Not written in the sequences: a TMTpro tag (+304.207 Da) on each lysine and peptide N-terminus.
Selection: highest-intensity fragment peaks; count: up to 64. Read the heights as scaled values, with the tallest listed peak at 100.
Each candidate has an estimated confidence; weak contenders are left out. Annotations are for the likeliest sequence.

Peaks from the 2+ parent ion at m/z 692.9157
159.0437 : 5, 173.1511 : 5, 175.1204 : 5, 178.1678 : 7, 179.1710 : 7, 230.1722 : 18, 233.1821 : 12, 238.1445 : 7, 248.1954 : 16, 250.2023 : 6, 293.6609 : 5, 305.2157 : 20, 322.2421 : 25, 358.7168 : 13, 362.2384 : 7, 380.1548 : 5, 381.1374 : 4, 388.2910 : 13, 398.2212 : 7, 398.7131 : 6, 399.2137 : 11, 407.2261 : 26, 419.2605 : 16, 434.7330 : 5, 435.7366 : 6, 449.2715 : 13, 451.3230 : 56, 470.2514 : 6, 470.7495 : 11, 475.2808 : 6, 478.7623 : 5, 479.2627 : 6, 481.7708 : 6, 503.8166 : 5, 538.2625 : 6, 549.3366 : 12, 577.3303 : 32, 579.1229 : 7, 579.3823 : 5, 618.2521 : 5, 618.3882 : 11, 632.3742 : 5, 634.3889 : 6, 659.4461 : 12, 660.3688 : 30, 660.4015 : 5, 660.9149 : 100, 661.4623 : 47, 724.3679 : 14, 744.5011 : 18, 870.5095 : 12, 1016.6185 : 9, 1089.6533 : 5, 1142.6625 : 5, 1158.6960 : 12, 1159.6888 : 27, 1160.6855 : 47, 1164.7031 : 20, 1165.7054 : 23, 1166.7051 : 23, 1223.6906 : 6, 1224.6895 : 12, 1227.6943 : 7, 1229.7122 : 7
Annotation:
- y1, 451.3230
- y3, 661.4623
- b1, 362.2384
- b2, 449.2715
- b3, 577.3303
- b4, 724.3679
- y4-64, 744.5011
- b4-64, 660.3688
- b6-64, 870.5095
- a3, 549.3366
- precursor-64^2+, 660.9149
- whole tag, 305.2157
Suggested sequence: GSQM(ox)PLK
Estimated probability: 95%
Modified residues: oxidation on M4
Formula: C48[13C]14H107N11[15N]4O17S
Theoretical neutral mass: 1383.8041 Da
Error: +9.2 ppm
Cleavages seen: 5 of 6
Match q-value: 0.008
Protein match: Fasciculation and elongation protein zeta-1 (Fez1, Q8K0X8)
Residues: 307-313
Taxon: Mus musculus

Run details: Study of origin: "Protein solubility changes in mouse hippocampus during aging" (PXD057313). Sample species: Mus musculus. Experimental condition: run type: fraction series; material: hippocampus; fraction: 6. Digest: trypsin. MS/MS on Orbitrap Exploris 480, fragmentation by HCD.